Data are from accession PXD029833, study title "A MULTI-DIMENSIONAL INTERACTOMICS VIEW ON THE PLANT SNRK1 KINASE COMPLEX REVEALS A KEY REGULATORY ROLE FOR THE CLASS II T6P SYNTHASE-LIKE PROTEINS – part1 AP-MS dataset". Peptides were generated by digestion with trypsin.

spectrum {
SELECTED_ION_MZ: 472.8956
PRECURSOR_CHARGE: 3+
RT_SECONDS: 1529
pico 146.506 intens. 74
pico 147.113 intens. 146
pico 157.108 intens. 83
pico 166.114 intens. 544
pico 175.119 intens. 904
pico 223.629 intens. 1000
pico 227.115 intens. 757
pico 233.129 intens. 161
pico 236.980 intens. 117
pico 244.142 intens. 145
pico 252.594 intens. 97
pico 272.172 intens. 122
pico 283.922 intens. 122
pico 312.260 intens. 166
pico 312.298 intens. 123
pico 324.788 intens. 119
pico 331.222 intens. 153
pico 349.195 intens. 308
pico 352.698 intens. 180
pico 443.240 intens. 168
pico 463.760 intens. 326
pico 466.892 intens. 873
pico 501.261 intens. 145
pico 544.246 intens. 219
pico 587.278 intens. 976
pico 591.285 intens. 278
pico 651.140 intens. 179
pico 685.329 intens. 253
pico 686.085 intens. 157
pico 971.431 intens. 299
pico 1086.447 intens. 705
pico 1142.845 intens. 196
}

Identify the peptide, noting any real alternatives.
SRPYSQHDDRR - 0.99

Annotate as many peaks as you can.
223.629 y3²⁺; 587.278 y9²⁺; 175.119 y1; 466.892 precursor-H2O³⁺; 227.115 b2-NH3; 1086.447 b9; 166.114 y2²⁺; 971.431 b8; 591.285 b5; 544.246 y4-NH3; 331.222 y2; 244.142 b2; 157.108 y1-H2O

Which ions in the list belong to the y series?
y1, y2, y3 and y9.